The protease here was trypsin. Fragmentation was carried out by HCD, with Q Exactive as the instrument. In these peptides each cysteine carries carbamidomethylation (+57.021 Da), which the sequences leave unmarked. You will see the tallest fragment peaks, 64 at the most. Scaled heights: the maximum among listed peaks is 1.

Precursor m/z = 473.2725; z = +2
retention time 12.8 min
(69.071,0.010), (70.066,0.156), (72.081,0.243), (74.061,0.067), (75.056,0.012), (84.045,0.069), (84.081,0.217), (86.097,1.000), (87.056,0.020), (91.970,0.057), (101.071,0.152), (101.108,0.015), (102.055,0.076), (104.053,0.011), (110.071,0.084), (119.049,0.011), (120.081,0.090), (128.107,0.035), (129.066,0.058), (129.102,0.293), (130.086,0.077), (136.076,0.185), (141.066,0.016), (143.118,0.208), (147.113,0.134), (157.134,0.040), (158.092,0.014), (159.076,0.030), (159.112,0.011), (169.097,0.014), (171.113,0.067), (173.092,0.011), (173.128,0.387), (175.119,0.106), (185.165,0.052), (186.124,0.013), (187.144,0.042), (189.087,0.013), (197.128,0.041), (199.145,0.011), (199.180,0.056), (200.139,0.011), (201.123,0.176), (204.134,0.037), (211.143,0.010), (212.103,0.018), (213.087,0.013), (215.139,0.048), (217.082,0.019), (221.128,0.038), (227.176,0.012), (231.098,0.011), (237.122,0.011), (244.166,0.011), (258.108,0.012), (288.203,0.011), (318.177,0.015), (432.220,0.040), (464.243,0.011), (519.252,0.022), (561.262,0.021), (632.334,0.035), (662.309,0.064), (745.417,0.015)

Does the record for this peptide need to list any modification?
No, nothing to report.

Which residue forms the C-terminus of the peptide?
Lysine (K).

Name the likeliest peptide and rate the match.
{"TVLLSNNGK": "very high, 99%"}

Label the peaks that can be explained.
147.113: y1+; 204.134: y2+; 318.177: y3+; 432.220: y4+; 519.252: y5+; 632.334: y6+; 745.417: y7+; 201.123: b2+; 129.102: y1-H2O+; 130.086: y1-NH3+; 186.124: y2-H2O+; 74.061: a1+; 173.128: a2+; 199.180: int LL-CO; 227.176: int LL; 72.081: imm(V); 84.081: imm(K-NH3); 86.097: imm(L/I); 87.056: imm(N); 101.108: imm(K)

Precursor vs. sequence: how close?
The m/z calculates to 473.2718, so the error is +1.4 ppm.

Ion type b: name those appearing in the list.
b2.

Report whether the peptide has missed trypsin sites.
None present.